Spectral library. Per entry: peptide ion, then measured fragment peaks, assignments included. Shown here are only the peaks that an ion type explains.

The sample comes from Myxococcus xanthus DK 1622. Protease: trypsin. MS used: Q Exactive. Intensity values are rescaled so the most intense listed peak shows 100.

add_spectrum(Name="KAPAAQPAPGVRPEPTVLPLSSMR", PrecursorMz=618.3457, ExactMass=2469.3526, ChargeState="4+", peakList=[(175.119, 12, "y1"), (183.149, 11, "LP-CO internal"), (200.103, 3, "AQ internal"), (201.124, 4, "TV internal"), (211.144, 6, "LP internal"), (220.137, 4, "b5²⁺"), (240.134, 10, "APA internal"), (284.167, 13, "b6²⁺"), (311.171, 4, "APAA internal"), (332.693, 12, "b7²⁺"), (345.684, 27, "y6²⁺"), (368.229, 7, "b4"), (402.225, 3, "y7²⁺"), (410.252, 4, "PGVR internal"), (439.271, 12, "b5"), (480.224, 23, "y4"), (536.283, 3, "PAAQPA internal"), (550.299, 11, "b6-NH3"), (567.325, 56, "b6"), (593.308, 13, "y5"), (636.348, 3, "PGVRPE internal"), (672.351, 3, "y6-H2O"), (673.335, 5, "y6-NH3"), (685.879, 5, "b14²⁺"), (690.360, 89, "y6"), (735.408, 7, "b8"), (775.925, 14, "b16-H2O²⁺"), (784.931, 16, "b16²⁺"), (803.443, 6, "y7"), (825.958, 4, "b17-NH3²⁺"), (834.462, 30, "b17²⁺"), (859.973, 6, "y16-NH3²⁺"), (868.480, 100, "y16²⁺"), (891.009, 5, "b18²⁺"), (952.524, 17, "y18²⁺"), (1100.609, 4, "y10"), (1326.718, 5, "y12")])
Probability: 99%

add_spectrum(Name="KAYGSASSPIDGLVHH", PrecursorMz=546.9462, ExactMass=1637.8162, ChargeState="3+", peakList=[(136.075, 13, "Y immonium"), (156.077, 53, "y1"), (275.125, 57, "y2-H2O"), (286.141, 8, "IDG internal"), (293.135, 39, "y2"), (392.201, 18, "y3"), (416.202, 13, "b9-H2O²⁺"), (444.241, 16, "y8²⁺"), (489.245, 8, "b5-H2O"), (507.260, 11, "b5"), (522.268, 40, "y10-H2O²⁺"), (562.310, 23, "y5"), (578.292, 14, "b6"), (601.294, 74, "y12-H2O²⁺"), (647.316, 20, "b7-H2O"), (659.328, 10, "y6-H2O"), (665.328, 10, "b7"), (677.336, 100, "y6"), (724.362, 8, "a8"), (734.345, 57, "b8-H2O"), (752.356, 70, "b8"), (790.423, 20, "y7"), (887.473, 10, "y8")])
Probability: 99%

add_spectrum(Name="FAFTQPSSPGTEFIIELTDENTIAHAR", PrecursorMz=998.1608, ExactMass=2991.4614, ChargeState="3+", peakList=[(212.103, 23, "TQ-H2O internal"), (219.113, 77, "b2"), (221.128, 10, "FT-CO internal"), (230.114, 36, "TQ internal"), (231.113, 19, "FT-H2O internal"), (246.156, 24, "y2"), (249.123, 32, "FT internal"), (256.129, 9, "PGT internal"), (313.151, 31, "QPS internal"), (359.171, 28, "FTQ-H2O internal"), (366.181, 53, "b3"), (377.183, 34, "FTQ internal"), (383.214, 23, "y3"), (449.219, 40, "b4-H2O"), (454.254, 43, "y4"), (467.229, 33, "b4"), (577.275, 21, "b5-H2O"), (595.288, 19, "b5"), (645.324, 19, "PGTEFI internal"), (782.427, 10, "y7"), (911.470, 32, "y8"), (1026.495, 36, "y9"), (1064.038, 46, "y19²⁺"), (1127.543, 71, "y10"), (1199.599, 100, "y22²⁺"), (1240.626, 54, "y11"), (1255.122, 9, "y23-NH3²⁺"), (1369.678, 66, "y12"), (1482.759, 77, "y13"), (1595.846, 23, "y14"), (1742.900, 19, "y15")])
Probability: 99%

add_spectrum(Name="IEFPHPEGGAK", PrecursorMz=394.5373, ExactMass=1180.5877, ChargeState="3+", peakList=[(84.045, 5, "E-H2O immonium"), (84.081, 9, "K-NH3 immonium"), (86.097, 100, "L/I immonium"), (102.055, 5, "E immonium"), (110.072, 14, "H immonium"), (120.081, 9, "F immonium"), (129.102, 11, "y1-H2O"), (130.086, 6, "y1-NH3"), (147.113, 12, "y1"), (201.123, 3, "y2-NH3"), (207.125, 3, "PH-CO internal"), (215.139, 10, "a2"), (235.119, 11, "PH internal"), (243.134, 5, "b2"), (279.647, 2, "y6²⁺"), (284.124, 3, "PEG internal"), (332.194, 3, "y4"), (348.177, 7, "y7²⁺"), (396.703, 6, "y8²⁺"), (558.288, 19, "y6"), (695.346, 2, "y7"), (792.401, 4, "y8")])
Probability: 99%